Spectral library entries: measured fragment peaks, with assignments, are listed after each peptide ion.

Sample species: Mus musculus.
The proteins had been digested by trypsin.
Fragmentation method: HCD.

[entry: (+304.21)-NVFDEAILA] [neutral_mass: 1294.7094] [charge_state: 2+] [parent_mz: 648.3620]
120.081=15.2 = imm F
139.355=9.1
143.317=8.0
148.436=8.1
148.474=12.1
152.533=10.3
161.721=9.0
184.403=8.9
192.912=10.8
203.139=26.5 = y2
244.157=10.2
245.077=30.1 = internal DE
247.666=10.1
252.201=9.8
263.103=12.1 = internal FD
281.678=11.6
282.707=12.0
285.556=10.6
298.086=10.7
317.006=10.6
337.478=11.6
341.352=10.4
380.059=11.4
385.521=15.2
393.298=23.9
408.132=12.6
419.258=32.1 = b1
426.651=10.6
455.035=11.1
491.613=11.3
518.326=60.1 = b2
526.791=11.5
661.524=12.4
665.395=46.3 = b3
721.411=11.3
780.422=59.4 = b4
796.419=14.4
801.114=12.2
879.443=33.3
890.994=13.4
893.994=14.5
909.464=77.8 = b5
946.466=11.9
980.501=100.0 = b6
1134.622=12.0
1278.318=11.9
1302.092=13.2
Confidence in the match: near certain, 99%